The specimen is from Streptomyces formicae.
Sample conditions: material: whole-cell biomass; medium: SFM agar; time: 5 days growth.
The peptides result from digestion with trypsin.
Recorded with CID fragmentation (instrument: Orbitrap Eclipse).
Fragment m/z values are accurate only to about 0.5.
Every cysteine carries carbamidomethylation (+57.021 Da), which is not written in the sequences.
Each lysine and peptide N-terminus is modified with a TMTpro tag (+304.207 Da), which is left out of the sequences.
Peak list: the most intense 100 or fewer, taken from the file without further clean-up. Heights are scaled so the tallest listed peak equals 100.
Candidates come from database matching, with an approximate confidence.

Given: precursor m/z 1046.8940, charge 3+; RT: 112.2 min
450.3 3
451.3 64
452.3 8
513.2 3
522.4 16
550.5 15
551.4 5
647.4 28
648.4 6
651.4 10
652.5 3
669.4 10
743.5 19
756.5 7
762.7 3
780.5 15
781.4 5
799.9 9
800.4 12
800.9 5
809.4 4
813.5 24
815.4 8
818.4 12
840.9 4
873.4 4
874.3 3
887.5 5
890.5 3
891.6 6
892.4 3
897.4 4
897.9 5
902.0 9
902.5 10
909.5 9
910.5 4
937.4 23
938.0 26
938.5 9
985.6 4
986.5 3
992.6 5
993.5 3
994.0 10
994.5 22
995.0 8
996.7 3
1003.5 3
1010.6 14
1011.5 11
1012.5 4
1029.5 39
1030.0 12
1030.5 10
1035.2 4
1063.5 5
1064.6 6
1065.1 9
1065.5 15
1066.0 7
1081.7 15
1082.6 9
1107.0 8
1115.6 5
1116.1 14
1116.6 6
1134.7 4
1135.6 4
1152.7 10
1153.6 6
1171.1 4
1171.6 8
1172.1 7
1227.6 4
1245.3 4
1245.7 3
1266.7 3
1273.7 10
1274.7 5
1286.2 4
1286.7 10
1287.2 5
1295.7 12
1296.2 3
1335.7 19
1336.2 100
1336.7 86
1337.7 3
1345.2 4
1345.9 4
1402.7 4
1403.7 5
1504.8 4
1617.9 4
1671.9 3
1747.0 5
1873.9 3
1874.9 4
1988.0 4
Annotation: 451.3 y1 +K, 550.5 y2 +V, 651.4 y3 +T, 780.5 y4 +E, 909.5 y5 +E, 1010.6 y6 +T, 1081.7 y7 +A, 1152.7 y8 +A, 1336.7 y10 +AL, 818.4 y13++ +LEG, 647.4 b4, 1273.7 b10, 1402.7 b11 +E, 902.0 b15++, 1873.9 b16 +A, 937.4 b16++, 994.5 b17++ +L, 1029.5 b18++ +A, 1065.5 b19++ +A, 1115.6 b20++ +T, 891.6 y5-H2O, 992.6 y6-H2O, 1063.5 y7-H2O, 1064.6 y7-NH3, 1134.7 y8-H2O, 1617.9 y13-H2O, 743.5 b12-H2O++, 799.9 b13-H2O++, 1286.2 b23-H2O++, 1335.7 b24-H2O++, 813.5 a6, 1245.7 a10, 452.3 y1 M+1, 551.4 y2 M+1, 648.4 b4 M+1, 652.5 y3 M+1, 781.4 y4 M+1, 892.4 y5-H2O M+1, 910.5 y5 M+1, 993.5 y6-H2O M+1, 1011.5 y6 M+1, 1082.6 y7 M+1, 1153.6 y8 M+1, 1274.7 b10 M+1, 1337.7 y10 M+1, 1874.9 b16 M+1
Candidate: DGGLPPDFAVETLEGALAATEETVK
How sure: confident, 99%
Precursor mass error: -0.9 ppm | Explained intensity: 57% | Order not shown by the fragments: D1-L4, P5-V10, L13-G15